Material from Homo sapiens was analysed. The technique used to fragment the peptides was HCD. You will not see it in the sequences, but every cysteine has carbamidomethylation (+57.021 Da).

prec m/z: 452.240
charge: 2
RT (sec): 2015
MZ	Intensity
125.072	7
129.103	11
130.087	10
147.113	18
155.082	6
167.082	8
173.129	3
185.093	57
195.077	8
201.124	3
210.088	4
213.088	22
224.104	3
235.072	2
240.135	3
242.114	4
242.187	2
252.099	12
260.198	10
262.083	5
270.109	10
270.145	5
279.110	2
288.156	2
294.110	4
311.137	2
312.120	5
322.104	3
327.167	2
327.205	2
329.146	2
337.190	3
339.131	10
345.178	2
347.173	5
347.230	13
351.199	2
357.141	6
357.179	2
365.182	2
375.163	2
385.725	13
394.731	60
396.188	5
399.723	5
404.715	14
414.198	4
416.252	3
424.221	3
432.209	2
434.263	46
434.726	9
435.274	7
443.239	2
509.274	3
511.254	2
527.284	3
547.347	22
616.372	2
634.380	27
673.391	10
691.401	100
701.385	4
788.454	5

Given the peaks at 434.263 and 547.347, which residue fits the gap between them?
Difference 113.084, in line with leucine or isoleucine (L/I) (residue mass 113.084).

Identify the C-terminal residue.
It is lysine (K).

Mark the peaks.
147.113  y1+
260.198  y2+
347.230  y3+
434.263  y4+
547.347  y5+
634.380  y6+
691.401  y7+
788.454  y8+
394.731  y8++
213.088  b2+
270.109  b3+
357.141  b4+
129.103  y1-H2O+
130.087  y1-NH3+
242.187  y2-H2O+
416.252  y4-H2O+
616.372  y6-H2O+
673.391  y7-H2O+
385.725  y8-H2O++
195.077  b2-H2O+
252.099  b3-H2O+
339.131  b4-H2O+
185.093  a2+
242.114  a3+
329.146  a4+
443.239  p-H2O++
155.082  PG internal
173.129  SI-CO internal
201.124  SI internal
270.145  SIS-H2O internal
288.156  SIS internal
345.178  GSIS internal

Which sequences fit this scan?
DPGSISSLK
P(correct): 90%

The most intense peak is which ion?
Peak at m/z 691.401, assigned y7+: the last 7 residues (GSISSLK), charge 1+.